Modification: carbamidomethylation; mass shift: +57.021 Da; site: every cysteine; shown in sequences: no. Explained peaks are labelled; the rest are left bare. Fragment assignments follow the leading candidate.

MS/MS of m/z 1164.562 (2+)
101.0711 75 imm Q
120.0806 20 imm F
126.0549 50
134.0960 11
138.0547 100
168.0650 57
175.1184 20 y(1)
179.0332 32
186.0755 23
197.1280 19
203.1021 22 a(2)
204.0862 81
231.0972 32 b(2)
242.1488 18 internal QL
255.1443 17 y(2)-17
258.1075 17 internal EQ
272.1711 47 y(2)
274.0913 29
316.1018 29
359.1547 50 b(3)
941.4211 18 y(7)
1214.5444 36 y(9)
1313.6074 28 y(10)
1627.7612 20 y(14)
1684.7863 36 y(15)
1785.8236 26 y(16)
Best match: TEQLATGGASVVCLMNNFYPR
How sure: almost certain
Mods: only the fixed ones
Calculated mass: 2327.1038 Da
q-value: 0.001
Cleavage: one end was not made by the enzyme
Order not fixed by the main ion series: T1-E2, L4-A5, G8-V11, C13-L14, M15-Y19

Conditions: The sample was taken from Rattus norvegicus. Conditions of this sample: method: nanoLC-MS/MS, data-dependent acquisition, label-free. Digest: trypsin.